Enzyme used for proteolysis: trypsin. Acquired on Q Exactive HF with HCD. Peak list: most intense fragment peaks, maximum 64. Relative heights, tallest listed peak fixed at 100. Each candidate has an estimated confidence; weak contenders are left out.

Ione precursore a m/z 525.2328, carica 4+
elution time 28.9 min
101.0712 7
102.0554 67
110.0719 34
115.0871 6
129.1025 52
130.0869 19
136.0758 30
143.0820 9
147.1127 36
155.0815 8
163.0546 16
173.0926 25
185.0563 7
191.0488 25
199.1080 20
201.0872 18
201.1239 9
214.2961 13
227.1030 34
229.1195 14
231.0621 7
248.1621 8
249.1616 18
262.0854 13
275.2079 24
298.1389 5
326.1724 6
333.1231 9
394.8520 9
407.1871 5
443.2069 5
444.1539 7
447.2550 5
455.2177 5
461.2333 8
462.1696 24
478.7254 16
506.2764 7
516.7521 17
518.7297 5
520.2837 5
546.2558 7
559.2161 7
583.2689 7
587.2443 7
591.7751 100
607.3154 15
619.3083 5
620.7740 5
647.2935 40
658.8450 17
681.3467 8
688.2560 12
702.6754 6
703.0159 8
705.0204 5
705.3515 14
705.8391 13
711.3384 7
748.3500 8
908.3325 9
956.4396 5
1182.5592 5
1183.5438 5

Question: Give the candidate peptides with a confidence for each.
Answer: SCAAEPEVEPEAHEGDGDKK (confidence 0.99)

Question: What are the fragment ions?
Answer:
102.06	imm E
110.07	imm H
115.09	int AA-CO
129.10	y1-H2O
130.09	y1-NH3
143.08	int AA
147.11	y1
163.05	a2
173.09	int AE-CO
191.05	b2
199.11	int EP-CO
201.09	int AE
201.12	int EV-CO
227.10	int EP
229.12	int EV
262.09	b3
275.21	y2
298.14	int AEP
326.17	int PEV
333.12	b4
394.85	y11 3+
443.21	y8 2+
444.15	b5-H2O
447.26	y4
455.22	int EPEV
462.17	b5
478.73	y9 2+
546.26	y15 3+
559.22	b6
583.27	y11-NH3 2+
591.78	y11 2+
619.31	y6
647.29	y12-H2O 2+
688.26	b7
705.84	y13 2+
748.35	y7
956.44	y9
1182.56	y11